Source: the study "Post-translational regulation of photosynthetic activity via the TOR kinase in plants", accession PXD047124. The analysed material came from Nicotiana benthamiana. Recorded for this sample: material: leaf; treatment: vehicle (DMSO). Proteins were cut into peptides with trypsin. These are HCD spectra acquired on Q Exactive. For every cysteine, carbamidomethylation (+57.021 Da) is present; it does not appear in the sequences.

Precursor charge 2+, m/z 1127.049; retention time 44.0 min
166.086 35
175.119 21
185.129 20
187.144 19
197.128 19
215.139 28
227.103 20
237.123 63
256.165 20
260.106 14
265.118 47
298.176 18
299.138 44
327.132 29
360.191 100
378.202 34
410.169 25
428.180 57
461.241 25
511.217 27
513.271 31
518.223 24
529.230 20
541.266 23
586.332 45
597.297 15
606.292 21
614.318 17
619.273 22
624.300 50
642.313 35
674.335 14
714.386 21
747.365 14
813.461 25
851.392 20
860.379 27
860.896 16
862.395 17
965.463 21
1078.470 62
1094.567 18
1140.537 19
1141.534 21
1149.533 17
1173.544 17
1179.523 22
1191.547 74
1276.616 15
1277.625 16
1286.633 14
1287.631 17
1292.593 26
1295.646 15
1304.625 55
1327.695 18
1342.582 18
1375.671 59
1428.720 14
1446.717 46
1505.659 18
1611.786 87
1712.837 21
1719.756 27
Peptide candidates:
1. LTYYTPEYQTKDTDILAAF - 90%
Elemental formula: C105H153N21O34; Theoretical neutral mass: 2252.0889 Da; Share of listed intensity explained: 44%; Bond coverage: 8 of 18; Neutral mass: 2252.083 Da; Cleavage: one end was not made by the enzyme; Residues whose order the peaks leave open: L1-T2, P6-Q9, T10-D14, I15-A17
Peak identities:
- y1+, 166.09
- a2+, 187.14
- b2-H2O+, 197.13
- b2+, 215.14
- y2+, 237.12
- internal-LAA, 256.17
- b3-H2O+, 360.19
- b3+, 378.20
- internal-TYY-H2O, 410.17
- internal-TYY, 428.18
- a4+, 513.27
- internal-PEYQ, 518.22
- internal-TYYT, 529.23
- b4+, 541.27
- a5+, 614.32
- internal-PEYQT, 619.27
- b5-H2O+, 624.30
- b5+, 642.31
- internal-PEYQTK, 747.37
- b14-H2O++, 851.39
- y10+, 1094.57
- y14+, 1611.79
- y15+, 1712.84
- b14+, 1719.76